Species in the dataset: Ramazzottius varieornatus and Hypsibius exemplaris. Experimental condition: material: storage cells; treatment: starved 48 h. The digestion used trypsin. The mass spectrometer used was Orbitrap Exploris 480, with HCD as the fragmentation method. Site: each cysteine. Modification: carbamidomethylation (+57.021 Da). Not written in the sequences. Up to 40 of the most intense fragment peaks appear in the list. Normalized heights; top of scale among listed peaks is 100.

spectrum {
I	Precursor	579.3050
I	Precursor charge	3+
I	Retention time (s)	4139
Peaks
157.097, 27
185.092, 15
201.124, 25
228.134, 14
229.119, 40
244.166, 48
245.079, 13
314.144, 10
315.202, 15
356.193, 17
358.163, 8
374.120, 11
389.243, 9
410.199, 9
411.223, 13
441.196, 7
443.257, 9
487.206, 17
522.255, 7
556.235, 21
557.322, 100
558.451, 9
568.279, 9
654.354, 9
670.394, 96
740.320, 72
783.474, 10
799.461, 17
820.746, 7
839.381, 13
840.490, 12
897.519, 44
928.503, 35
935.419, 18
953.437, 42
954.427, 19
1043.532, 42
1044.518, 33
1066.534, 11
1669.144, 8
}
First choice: SPPAGGTGDVGGILNQAPK
Match confidence: near certain
Chemical formula: C74H122N22O26 | Monoisotopic mass: 1734.8901 Da | Error: +1.8 ppm | Intensity explained: 52% | Bond coverage: 11 of 18 | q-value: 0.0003 | Protein match: Chitin-binding type-3 domain-containing protein (RvY_12483-1, A0A1D1VTF5) | Position in protein: 20-38 | Taxon: Ramazzottius varieornatus | Precursor neutral mass: 1734.893 Da | Order taken from the database: S1-P2, P3-G5, G6-T7, G8-D9, L14-N15, P18-K19
Ion assignments:
157.097	a2
185.092	b2
228.134	internal LN
244.166	y2
314.144	internal NQA
315.202	y3
356.193	internal LNQ
410.199	b5
443.257	y4
568.279	b7
670.394	y6
740.320	b9
783.474	y7
839.381	b10
840.490	y8
897.519	y9
935.419	b12-H2O
953.437	b12
1066.534	b13